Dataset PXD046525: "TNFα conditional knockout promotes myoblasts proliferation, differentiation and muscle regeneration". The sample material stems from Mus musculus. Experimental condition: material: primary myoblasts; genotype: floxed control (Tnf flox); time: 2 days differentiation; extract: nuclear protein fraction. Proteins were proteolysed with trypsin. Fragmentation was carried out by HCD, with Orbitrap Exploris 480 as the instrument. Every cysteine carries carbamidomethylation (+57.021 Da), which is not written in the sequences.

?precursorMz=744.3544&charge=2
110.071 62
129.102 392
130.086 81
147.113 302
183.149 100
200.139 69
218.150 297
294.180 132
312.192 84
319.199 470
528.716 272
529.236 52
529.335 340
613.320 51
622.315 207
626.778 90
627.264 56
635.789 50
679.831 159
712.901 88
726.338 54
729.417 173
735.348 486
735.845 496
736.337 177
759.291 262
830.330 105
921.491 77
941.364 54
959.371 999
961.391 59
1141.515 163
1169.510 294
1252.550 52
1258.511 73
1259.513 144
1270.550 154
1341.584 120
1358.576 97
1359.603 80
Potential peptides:
1. EDRNEDAEPITAK | secure
Chemical formula: C60H98N18O26
Intensity explained: 86%
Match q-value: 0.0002
Order not fixed by the main ion series: R3-D6
Labelled peaks:
| m/z | ion |
|---|---|
| 959.371 | b8 |
| 735.845 | precursor-NH3(2+) |
| 735.348 | precursor-H2O(2+) |
| 319.199 | y3 |
| 129.102 | y1-H2O |
| 529.335 | y5 |
| 147.113 | y1 |
| 218.150 | y2 |
| 1169.510 | b10 |
| 528.716 | b9(2+) |
| 759.291 | b6 |
| 622.315 | y11(2+) |
| 729.417 | y7 |
| 1141.515 | a10 |
| 679.831 | y12(2+) |
| 1270.550 | b11 |
| 294.180 | int PIT-H2O |
| 1341.584 | b12 |
| 830.330 | b7 |
| 626.778 | b11-H2O(2+) |
| 312.192 | int PIT |
| 130.086 | y1-NH3 |
| 200.139 | y2-H2O |
| 627.264 | b11-NH3(2+) |
| 941.364 | b8-H2O |
| 1252.550 | b11-H2O |
| 613.320 | y11-H2O(2+) |
| 635.789 | b11(2+) |